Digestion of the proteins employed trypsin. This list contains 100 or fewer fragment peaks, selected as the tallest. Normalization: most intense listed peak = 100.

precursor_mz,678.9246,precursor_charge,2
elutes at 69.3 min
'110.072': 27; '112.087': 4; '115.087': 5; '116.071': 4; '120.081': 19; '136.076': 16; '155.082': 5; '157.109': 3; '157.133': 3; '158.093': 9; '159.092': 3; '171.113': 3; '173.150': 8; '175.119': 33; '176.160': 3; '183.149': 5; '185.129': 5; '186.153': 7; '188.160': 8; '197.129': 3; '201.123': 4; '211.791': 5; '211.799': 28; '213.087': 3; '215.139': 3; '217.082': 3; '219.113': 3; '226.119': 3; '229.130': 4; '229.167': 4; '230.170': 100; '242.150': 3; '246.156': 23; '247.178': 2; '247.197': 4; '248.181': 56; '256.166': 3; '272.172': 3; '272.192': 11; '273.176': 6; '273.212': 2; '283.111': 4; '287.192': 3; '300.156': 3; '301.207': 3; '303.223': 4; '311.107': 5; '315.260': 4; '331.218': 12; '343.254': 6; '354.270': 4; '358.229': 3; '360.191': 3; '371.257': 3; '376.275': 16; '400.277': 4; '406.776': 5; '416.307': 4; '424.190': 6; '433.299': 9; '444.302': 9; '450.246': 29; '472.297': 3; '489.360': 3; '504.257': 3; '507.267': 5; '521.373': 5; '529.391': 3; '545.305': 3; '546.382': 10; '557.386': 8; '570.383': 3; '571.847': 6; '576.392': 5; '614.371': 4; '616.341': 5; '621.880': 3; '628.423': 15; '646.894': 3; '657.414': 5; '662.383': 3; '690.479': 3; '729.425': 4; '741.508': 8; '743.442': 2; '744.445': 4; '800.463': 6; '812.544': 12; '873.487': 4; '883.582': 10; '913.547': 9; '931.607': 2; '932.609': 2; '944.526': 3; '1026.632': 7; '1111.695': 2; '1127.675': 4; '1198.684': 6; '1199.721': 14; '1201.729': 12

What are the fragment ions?
y1+ +R = 175.119; y2+ +A = 246.156; y5+ +AVE = 545.305; y6+ +A = 616.341; y7+ +I = 729.425; y8+ +A = 800.463; y9+ +L = 913.547; y10+ +L = 1026.632; b1+ +[+229.1629]-T = 331.218; b2+ +L = 444.302; b3+ +L = 557.386; b4+ +A = 628.423; b5+ +I = 741.508; b6+ +A = 812.544; b7+ +A = 883.582; b9+ +VE = 1111.695; y1-H2O+ = 157.109; y1-NH3+ = 158.093; y2-NH3+ = 229.130; a1+ = 303.223; a2+ = 416.307; a3+ = 529.391; int. AAV = 242.150; int. AIA = 256.166; int. AVE = 300.156; immonium R-NH3 = 112.087; whole tag = 230.170

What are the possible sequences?
[+229.1629]-TLLAIAAVEAR
Probability correct: 0.99

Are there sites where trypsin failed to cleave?
Count: 0.

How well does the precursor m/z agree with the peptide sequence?
The calculated m/z is 678.9242, so the error is +0.5 ppm.

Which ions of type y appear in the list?
y1, y2, y5, y6, y7, y8, y9 and y10.